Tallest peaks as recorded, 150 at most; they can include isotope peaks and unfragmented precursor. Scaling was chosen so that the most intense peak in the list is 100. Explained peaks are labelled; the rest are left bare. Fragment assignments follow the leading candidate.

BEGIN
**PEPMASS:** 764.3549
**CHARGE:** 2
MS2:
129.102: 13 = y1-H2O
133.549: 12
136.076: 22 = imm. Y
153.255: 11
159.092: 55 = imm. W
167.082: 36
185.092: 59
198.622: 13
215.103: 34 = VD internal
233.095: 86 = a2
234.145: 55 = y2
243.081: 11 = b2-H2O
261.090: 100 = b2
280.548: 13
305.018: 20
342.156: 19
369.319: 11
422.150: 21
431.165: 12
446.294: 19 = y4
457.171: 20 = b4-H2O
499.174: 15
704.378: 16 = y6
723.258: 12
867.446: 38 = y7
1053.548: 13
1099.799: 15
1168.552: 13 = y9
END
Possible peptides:
#1 EMVDWYEELVSK: 0.99
PTMs: none
Molecular formula: C69H102N14O23S
Calculated mass: 1526.6963 Da
Explained intensity: 63%
Source protein: Enolase (eno, P37869)
Residues: 269-280
Termini: one end was not made by the enzyme

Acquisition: The sample originates from Bacillus subtilis subsp. subtilis str. 168. Sample details: strain: 168. The proteins were cleaved with trypsin. The instrument in this experiment was Q Exactive.